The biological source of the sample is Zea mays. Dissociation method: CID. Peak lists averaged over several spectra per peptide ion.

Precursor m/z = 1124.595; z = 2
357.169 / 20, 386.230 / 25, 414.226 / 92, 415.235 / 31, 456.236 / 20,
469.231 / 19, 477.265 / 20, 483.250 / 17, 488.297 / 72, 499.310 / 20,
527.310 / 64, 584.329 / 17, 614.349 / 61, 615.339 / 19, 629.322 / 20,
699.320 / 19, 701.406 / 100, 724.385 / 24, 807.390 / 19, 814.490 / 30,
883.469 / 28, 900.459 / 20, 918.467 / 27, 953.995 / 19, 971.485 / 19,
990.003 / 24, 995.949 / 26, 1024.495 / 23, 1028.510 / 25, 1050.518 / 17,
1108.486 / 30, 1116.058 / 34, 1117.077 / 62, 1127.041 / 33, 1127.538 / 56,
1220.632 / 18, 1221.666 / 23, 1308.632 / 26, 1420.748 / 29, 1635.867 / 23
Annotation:
y4 488.297
y6 701.406
y7 814.490
y10 1220.632
b5 414.226
b6 527.310
b7 614.349
b10 900.459
b11 1028.510
b8-H2O 724.385
a5 386.230
a6 499.310
prec-NH3++ 1116.058
int DQL 357.169
b5 M+1 415.235
Assignment: AISAALSQSAQYDQLNVLLDK - strong, 90%
Formula: C98H162N26O34
Share of listed intensity explained: 50%
Backbone bonds with an ion: 8 of 20
Order not fixed by the main ion series: A1-A5, Q8-A10, Y12-Q14, N16-V17, L18-K21